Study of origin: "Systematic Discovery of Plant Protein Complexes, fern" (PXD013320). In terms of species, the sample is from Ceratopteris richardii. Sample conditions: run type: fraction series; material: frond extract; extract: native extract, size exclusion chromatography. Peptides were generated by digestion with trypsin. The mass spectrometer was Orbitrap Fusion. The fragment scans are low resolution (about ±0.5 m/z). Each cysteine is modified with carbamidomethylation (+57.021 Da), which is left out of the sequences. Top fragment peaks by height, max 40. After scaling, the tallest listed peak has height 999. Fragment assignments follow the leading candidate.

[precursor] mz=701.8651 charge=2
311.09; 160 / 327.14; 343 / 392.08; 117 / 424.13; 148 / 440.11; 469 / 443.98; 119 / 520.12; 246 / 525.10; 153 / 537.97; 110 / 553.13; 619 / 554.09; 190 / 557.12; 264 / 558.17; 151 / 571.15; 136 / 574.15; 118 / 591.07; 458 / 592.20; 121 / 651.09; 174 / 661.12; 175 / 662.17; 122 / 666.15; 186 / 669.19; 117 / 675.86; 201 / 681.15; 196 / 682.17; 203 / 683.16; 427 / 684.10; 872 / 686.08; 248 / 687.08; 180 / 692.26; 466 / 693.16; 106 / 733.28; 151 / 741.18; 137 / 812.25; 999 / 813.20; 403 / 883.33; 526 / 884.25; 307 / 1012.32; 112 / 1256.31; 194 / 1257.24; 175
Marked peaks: 812.25 -> y7+ | 883.33 -> y8+ | 392.08 -> b3+ | 520.12 -> b4+ | 591.07 -> b5+ | 1256.31 -> b11+ | 681.15 -> y6-H2O+ | 682.17 -> y6-NH3+ | 574.15 -> b5-NH3+ | 686.08 -> b6-H2O+ | 1012.32 -> b9-H2O+ | 592.20 -> b5+ isotope | 813.20 -> y7+ isotope | 884.25 -> y8+ isotope | 1257.24 -> b11+ isotope
Best candidate: FDEQALPNDLIK
ID confidence: 0.90
Modified residues: none; Precursor error: +1.2 ppm; Bond coverage: 4 of 11; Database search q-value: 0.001; Order not shown by the fragments: F1-E3, L6-I11